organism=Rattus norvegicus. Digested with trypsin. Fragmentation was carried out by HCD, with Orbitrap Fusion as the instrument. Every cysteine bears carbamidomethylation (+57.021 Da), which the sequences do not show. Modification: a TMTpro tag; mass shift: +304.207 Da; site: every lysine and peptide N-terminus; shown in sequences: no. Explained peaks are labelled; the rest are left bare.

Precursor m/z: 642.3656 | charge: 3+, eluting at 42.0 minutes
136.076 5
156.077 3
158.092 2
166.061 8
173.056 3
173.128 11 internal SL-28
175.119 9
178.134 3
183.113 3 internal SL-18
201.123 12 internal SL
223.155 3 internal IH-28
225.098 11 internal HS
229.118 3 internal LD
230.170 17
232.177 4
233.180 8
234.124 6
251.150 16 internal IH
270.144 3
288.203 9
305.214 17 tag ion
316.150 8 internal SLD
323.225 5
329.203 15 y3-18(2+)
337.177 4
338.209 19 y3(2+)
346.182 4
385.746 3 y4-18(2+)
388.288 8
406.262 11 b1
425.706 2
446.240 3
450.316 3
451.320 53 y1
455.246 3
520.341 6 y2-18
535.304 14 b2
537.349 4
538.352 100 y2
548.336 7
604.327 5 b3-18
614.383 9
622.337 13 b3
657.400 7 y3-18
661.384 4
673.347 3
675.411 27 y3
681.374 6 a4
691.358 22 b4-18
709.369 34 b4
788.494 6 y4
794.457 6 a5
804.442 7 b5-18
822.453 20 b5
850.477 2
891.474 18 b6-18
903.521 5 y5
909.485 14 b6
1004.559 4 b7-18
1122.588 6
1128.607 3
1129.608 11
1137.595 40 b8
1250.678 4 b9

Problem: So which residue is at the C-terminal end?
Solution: Lysine (K).

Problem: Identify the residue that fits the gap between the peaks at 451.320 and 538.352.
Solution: A residue mass of 87.032, that of serine (S), matches the observed gap of 87.032.

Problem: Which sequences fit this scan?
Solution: TESSLSLDIHSK
How sure: 99%

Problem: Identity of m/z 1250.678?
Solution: m/z 1250.678 is identified as b9, representing the first 9 residues (TESSLSLDI), charge 1+.

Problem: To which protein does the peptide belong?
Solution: Signal-induced proliferation-associated 1-like protein 1 (Sipa1l1, O35412), residues 1406 to 1417; number of other genes with the same peptide: 1.

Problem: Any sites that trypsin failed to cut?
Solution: Count: 0.